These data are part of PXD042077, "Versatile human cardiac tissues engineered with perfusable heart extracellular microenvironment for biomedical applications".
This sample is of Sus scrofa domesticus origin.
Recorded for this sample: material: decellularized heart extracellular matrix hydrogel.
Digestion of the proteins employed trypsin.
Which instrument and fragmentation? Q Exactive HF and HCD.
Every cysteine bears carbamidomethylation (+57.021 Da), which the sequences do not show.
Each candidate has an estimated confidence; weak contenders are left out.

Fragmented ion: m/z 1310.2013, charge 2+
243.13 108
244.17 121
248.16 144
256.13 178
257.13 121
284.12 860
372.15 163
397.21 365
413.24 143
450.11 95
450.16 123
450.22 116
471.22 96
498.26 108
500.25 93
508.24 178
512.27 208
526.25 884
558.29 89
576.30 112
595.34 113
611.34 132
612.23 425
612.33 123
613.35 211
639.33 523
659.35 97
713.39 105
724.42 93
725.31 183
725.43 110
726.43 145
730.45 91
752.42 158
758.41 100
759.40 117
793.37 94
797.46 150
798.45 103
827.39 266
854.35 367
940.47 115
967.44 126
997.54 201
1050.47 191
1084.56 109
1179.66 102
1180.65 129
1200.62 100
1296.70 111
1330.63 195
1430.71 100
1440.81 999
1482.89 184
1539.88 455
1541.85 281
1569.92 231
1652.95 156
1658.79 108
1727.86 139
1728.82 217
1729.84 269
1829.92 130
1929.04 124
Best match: (fo)-NADPGELELIVPSPAFILAAESLPK 40%
What each peak is:
244.17: y2
256.13: internal SPA
284.12: internal ADP
397.21: internal PGEL
500.25: internal PSPAF
526.25: internal PGELE
612.23: b6
639.33: internal PGELEL
725.31: b7
854.35: b8
967.44: b9
1440.81: y14
1539.88: y15
1652.95: y16